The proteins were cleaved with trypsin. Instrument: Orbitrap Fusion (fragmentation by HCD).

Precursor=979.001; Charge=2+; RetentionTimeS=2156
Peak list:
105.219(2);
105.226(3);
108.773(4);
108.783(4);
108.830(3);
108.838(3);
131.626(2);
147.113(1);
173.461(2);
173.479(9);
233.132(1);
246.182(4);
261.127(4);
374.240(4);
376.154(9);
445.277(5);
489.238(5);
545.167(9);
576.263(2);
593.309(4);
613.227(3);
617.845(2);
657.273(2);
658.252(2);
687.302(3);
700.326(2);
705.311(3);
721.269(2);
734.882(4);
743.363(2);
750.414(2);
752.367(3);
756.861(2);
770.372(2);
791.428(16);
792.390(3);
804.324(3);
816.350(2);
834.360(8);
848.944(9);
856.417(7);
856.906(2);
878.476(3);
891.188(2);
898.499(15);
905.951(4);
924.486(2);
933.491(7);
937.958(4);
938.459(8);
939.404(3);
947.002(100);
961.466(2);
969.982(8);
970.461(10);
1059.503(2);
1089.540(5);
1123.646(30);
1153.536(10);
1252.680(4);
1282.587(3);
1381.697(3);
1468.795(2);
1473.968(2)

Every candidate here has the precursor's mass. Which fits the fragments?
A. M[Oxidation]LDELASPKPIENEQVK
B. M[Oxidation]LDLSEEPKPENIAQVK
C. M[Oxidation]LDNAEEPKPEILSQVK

Candidate B: M[Oxidation]LDLSEEPKPENIAQVK. b and y ion matches: 10 for A, 22 for B and 10 for C.

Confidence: high, 99%
Peaks accounted for: 147.113 y1, 233.132 a2, 246.182 y2, 261.127 b2, 374.240 y3, 376.154 b3, 445.277 y4, 489.238 b4, 576.263 b5, 617.845 y11-H2O^2, 687.302 b6-H2O, 700.326 b12^2, 705.311 b6, 734.882 y13^2, 756.861 b13^2, 791.428 y14^2, 792.390 b14^2, 816.350 b7-H2O, 834.360 b7, 848.944 y15^2, 856.417 b15^2, 898.499 y8, 905.951 b16^2, 947.002 prec-CH4SO^2, 1059.503 b9, 1123.646 y10, 1252.680 y11